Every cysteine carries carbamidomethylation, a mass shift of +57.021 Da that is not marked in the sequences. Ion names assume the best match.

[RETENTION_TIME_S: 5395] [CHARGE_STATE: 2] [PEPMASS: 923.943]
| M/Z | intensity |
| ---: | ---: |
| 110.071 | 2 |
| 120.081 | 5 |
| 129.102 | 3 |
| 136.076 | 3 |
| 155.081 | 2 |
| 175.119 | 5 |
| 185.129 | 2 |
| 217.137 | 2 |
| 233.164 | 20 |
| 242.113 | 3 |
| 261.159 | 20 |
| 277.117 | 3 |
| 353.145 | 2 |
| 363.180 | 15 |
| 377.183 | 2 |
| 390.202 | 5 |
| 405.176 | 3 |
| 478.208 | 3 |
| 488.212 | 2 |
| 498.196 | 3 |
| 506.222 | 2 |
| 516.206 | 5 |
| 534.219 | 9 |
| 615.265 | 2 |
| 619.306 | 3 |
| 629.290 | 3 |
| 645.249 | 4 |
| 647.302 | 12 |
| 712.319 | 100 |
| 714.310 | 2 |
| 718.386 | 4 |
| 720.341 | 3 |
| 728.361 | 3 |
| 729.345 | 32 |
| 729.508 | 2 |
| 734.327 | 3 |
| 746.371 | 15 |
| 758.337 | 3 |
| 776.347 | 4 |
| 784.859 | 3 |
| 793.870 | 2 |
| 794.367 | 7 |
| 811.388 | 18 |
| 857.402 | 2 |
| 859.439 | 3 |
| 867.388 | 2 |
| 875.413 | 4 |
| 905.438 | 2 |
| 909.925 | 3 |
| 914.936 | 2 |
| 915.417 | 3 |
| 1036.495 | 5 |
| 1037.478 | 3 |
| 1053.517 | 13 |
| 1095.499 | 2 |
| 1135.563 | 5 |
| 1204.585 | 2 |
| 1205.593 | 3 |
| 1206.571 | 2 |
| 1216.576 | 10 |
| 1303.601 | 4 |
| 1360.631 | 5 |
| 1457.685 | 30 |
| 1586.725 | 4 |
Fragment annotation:
175.119: y1
363.180: y3
478.208: y4
615.265: y5
712.319: y6
811.388: y7
1053.517: y9
1216.576: y10
1303.601: y11
1360.631: y12
1457.685: y13
729.345: y13(2+)
1586.725: y14
793.870: y14(2+)
261.159: b2
390.202: b3
794.367: b7
1036.495: b9
1135.563: b10
720.341: y13-18(2+)
784.859: y14-18(2+)
233.164: a2
914.936: p-18(2+)
155.081: int. PG
242.113: int. PGS
277.117: int. FE
405.176: int. PGSY
534.219: int. PGSYE
647.302: int. PGSYEL
110.071: Imm-H
120.081: Imm-F
136.076: Imm-Y
Ranking: {"LFEPGSYELVPHDGMR": "99%"}
PTMs: none
Elemental formula: C83H123N21O25S
Intensity explained: 79%
Bonds covered: 12 of 15
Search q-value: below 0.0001

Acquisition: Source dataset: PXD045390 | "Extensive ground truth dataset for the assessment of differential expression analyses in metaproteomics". Peptides were produced with trypsin as the protease. Which instrument and fragmentation? Orbitrap Exploris 480 and HCD.